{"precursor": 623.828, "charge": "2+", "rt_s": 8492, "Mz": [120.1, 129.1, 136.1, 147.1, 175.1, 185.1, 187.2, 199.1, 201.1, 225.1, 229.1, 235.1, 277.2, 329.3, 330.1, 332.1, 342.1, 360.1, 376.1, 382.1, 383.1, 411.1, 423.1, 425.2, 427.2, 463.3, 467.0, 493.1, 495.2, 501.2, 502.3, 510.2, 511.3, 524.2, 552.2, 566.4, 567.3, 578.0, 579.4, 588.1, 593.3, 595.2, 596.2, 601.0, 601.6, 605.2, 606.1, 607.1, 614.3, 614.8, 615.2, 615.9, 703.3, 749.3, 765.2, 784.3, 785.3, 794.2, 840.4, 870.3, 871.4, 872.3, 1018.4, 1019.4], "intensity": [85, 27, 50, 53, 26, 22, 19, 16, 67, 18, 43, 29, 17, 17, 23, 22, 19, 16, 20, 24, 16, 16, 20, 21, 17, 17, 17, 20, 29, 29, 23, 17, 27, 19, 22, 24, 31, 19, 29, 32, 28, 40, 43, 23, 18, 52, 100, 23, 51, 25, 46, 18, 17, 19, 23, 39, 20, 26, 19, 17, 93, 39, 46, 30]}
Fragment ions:
* 175.1 = y1 +R
* 501.2 = y3 +YY
* 614.3 = y4 +I
* 784.3 = y6 +GI
* 871.4 = y7 +S
* 1018.4 = y8 +F
* 566.4 = y9^2+ +L
* 229.1 = b2 +DL
* 376.1 = b3 +F
* 463.3 = b4 +S
* 596.2 = y4-H2O
* 201.1 = a2
* 614.8 = p-H2O^2+
* 120.1 = Imm-F
* 136.1 = Imm-Y
* 785.3 = y6 isotope
* 872.3 = y7 isotope
* 1019.4 = y8 isotope
Top hit: DLFSGIIYYR
Probability correct: 0.99
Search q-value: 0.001
Protein match: FRAS1-related extracellular matrix protein 1 (Frem1, Q684R7)
Species: Mus musculus

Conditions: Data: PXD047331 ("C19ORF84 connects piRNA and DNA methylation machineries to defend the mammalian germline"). The biological material was derived from Mus musculus. Cleavage enzyme: trypsin. Instrument: Orbitrap Fusion Lumos (fragmentation by HCD). The fragment scans are low resolution (about ±0.5 m/z).